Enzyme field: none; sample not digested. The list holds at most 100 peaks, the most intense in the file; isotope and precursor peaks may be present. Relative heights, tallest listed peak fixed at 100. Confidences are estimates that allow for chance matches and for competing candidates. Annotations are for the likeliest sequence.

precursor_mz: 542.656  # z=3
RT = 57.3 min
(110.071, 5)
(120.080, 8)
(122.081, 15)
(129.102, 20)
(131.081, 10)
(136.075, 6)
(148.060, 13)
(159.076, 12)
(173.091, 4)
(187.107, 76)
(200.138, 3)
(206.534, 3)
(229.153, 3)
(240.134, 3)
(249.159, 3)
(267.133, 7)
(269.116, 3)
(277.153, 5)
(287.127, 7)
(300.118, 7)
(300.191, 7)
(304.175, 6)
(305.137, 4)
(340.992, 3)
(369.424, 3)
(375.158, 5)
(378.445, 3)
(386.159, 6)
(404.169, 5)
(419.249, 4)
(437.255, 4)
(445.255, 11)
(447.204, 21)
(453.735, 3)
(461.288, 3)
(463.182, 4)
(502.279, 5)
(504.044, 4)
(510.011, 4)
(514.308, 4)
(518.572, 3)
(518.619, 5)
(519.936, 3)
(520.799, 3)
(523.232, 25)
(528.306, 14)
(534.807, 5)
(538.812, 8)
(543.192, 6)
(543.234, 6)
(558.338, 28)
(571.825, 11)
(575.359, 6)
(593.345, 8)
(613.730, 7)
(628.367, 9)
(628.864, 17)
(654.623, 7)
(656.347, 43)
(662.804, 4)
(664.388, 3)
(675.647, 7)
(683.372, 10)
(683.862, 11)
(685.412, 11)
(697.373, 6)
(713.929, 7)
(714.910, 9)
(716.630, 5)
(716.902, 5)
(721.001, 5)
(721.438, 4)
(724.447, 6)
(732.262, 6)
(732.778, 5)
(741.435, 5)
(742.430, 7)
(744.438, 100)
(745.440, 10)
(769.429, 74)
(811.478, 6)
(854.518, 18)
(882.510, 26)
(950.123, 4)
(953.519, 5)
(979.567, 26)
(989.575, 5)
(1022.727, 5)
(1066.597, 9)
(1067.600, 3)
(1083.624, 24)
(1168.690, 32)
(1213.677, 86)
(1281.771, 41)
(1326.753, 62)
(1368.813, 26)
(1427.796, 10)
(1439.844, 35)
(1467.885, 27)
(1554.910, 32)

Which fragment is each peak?
744.438 y7, 1213.677 b11, 187.107 y2, 769.429 b7, 1326.753 b12, 656.347 b6, 1439.844 b13, 1554.910 y14, 558.338 int. PPHLL, 1467.885 y13, 979.567 b9, 882.510 b8, 854.518 a8, 159.076 b2, 445.255 int. IPPH, 131.081 a2, 745.440 y7 isotope, 538.812 b10 2+, 300.191 y3, 741.435 a7, 110.071 Imm-H, 461.288 int. PHLL

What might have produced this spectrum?
ASNNIRIIPPHLLPA
Confidence: 0.99

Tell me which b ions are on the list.
b2, b6, b7, b8, b9, b10, b11, b12 and b13.

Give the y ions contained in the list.
y2, y3, y7, y13 and y14.

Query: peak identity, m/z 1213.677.
The ion b11 accounts for m/z 1213.677: the first 11 residues (ASNNIRIIPPH), charge 1+.